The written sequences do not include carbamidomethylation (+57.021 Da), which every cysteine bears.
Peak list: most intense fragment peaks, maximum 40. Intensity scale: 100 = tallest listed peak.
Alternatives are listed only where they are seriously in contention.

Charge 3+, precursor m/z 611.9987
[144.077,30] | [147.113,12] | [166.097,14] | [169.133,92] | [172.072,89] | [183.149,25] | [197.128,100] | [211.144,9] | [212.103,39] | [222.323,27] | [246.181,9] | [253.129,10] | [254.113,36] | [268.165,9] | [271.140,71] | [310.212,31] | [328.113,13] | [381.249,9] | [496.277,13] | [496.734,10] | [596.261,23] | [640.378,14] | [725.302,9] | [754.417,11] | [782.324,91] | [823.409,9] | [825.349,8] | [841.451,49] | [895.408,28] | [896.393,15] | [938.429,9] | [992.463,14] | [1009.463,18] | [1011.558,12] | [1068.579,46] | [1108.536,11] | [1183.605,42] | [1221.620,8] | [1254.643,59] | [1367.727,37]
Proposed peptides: {"NGVPVIADGGISNSGHIVK": 0.99}
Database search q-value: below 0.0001; Protein: Inosine-5'-monophosphate dehydrogenase (KK1_044882, A0A151QVG2); Residues: 299-317; Residues whose order the peaks leave open: N1-G2, P4-V5, G10-I11, S14-I17
Ion assignments: y1 at 147.113, y2 at 246.181, y6 at 640.378, y7 at 754.417, y8 at 841.451, y10 at 1011.558, y11 at 1068.579, y12 at 1183.605, y13 at 1254.643, y14 at 1367.727, b2 at 172.072, b3 at 271.140, b3-18 at 253.129, b3-17 at 254.113, a2 at 144.077, VP-28 internal at 169.133, VP internal at 197.128, PVI internal at 310.212, PVIA internal at 381.249, PVIAD internal at 496.277

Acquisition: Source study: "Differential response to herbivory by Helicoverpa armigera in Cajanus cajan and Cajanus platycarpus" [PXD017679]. Organism of origin: Cajanus cajan. Proteolysis was carried out with trypsin. Spectra were acquired on Q Exactive HF.